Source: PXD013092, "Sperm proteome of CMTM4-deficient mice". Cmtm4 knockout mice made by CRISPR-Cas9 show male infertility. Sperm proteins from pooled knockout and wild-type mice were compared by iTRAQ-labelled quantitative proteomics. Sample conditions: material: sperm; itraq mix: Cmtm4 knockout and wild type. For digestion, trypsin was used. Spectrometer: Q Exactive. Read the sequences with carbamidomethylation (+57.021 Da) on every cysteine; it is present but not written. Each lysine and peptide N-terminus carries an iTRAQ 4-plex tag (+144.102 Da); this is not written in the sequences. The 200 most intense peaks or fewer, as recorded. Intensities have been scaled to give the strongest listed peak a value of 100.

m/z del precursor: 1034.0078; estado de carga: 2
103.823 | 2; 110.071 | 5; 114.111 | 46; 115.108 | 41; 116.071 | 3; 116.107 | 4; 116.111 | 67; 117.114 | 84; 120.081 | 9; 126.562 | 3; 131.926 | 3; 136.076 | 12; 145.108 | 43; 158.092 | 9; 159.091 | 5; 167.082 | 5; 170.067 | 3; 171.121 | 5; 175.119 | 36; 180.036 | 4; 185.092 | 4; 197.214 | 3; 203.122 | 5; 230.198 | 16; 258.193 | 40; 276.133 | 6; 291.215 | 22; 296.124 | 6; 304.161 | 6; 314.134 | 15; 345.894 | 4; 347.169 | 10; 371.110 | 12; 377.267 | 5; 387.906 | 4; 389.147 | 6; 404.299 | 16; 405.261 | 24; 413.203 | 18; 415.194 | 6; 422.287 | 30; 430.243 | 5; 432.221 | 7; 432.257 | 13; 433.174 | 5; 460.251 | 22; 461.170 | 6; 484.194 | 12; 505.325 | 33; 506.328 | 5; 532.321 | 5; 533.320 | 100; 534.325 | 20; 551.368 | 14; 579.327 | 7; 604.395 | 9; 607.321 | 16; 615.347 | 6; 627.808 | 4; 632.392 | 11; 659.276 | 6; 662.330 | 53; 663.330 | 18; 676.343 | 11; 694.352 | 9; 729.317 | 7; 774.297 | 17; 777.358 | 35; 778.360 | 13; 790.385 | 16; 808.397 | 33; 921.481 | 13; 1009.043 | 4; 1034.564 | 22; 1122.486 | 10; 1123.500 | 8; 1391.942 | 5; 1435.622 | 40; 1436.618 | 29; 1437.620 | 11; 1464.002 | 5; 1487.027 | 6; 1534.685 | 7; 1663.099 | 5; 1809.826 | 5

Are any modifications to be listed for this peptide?
Nope.

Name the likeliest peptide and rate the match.
IFQVPSEVMDDVMQER, probability 0.99

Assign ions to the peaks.
114.111 = tag reporter, 115.108 = tag reporter, 116.107 = tag reporter, 116.111 = tag reporter, 117.114 = tag reporter, 120.081 = F immonium, 145.108 = tag ion, 158.092 = y1-NH3+, 167.082 = PS-H2O internal, 175.119 = y1+, 185.092 = PS internal, 230.198 = a1+, 258.193 = b1+, 276.133 = FQ internal, 296.124 = PSE-H2O internal, 304.161 = y2+, 314.134 = PSE internal, 377.267 = a2+, 389.147 = MQE internal, 405.261 = b2+, 413.203 = VPSE internal, 415.194 = y3-NH3+, 432.221 = y3+, 461.170 = VMDD internal, 505.325 = a3+, 506.328 = a3+ 13C, 533.320 = b3+, 534.325 = b3+ 13C, 604.395 = a4+, 632.392 = b4+, 662.330 = y5+, 663.330 = y5+ 13C, 777.358 = y6+, 778.360 = y6+ 13C, 1122.486 = y9+, 1435.622 = y12+, 1436.618 = y12+ 13C, 1437.620 = y12+ 13C2, 1534.685 = y13+, 1809.826 = y15+

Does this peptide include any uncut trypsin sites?
Missed sites: 0.

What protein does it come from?
Spermatogenesis-associated protein 19, mitochondrial (Spata19, Q9DAQ9), residues 111 to 126.

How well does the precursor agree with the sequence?
Computed m/z 1034.0040, giving +3.7 ppm error.